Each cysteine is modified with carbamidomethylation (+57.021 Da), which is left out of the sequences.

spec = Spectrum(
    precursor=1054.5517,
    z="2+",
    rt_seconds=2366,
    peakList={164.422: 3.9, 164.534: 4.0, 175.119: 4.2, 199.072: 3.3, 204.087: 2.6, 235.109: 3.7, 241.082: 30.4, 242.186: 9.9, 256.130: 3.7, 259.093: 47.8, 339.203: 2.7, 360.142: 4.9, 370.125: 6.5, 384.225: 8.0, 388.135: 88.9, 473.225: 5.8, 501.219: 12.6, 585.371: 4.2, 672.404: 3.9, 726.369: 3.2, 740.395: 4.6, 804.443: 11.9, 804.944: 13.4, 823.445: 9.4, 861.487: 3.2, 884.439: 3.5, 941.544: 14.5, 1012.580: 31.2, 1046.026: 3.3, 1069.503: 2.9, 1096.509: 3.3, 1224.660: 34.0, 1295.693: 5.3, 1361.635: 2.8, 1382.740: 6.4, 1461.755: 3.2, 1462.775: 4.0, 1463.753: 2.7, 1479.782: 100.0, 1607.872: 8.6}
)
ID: [+42.0106]-SEEIKPSAPDAPTASPIVTR [secure, 99%]
Modifications: acetylation on the N-terminus | Stretches of unproven order: S1-E2, P9-D10, P12-A14, P16-T19
Ions assigned: 175.119 [y1], 241.082 [b2-H2O], 242.186 [internal IK], 256.130 [internal PSA], 259.093 [b2], 360.142 [a3], 370.125 [b3-H2O], 384.225 [internal KPSA], 388.135 [b3], 473.225 [a4], 501.219 [b4], 585.371 [y5], 672.404 [y6], 726.369 [b6], 740.395 [y15 2+], 804.443 [y16 2+], 804.944 [y16 2+ isotope], 884.439 [b8], 941.544 [y9], 1012.580 [y10], 1046.026 [parent-NH3 2+], 1096.509 [b10], 1224.660 [y12], 1295.693 [y13], 1382.740 [y14], 1479.782 [y15], 1607.872 [y16]

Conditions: Digestion protease: trypsin. MS/MS fragmentation: HCD.